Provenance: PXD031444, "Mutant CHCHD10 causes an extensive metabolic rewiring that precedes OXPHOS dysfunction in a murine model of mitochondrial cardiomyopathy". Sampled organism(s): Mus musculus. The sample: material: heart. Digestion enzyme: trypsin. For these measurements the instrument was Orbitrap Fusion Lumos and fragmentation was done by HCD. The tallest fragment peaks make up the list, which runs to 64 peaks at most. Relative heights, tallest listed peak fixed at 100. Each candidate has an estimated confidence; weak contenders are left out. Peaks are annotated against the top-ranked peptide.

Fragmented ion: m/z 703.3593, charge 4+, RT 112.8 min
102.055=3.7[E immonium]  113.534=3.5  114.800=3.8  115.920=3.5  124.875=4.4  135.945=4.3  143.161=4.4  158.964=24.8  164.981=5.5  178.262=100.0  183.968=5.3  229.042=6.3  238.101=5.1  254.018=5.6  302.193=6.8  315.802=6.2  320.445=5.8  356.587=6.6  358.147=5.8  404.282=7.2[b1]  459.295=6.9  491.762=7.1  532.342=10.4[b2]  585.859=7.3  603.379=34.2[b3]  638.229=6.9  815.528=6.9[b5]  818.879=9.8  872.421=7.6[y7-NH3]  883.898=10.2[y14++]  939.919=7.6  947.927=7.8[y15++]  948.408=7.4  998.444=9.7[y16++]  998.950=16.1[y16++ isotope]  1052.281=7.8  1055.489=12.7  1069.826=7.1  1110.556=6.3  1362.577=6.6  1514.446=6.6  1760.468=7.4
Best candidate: [TMTpro]-VQAVITQMEEVC[Carbamidomethyl]QTIEDNSRR
Estimated confidence: high
Molecular formula: C109[13C]7H197N33[15N]2O41S2
Explained intensity: 27%
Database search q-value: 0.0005
Organism: Mus musculus
Measured neutral mass: 2809.408 Da
Order taken from the database: V4-I5, M8-R21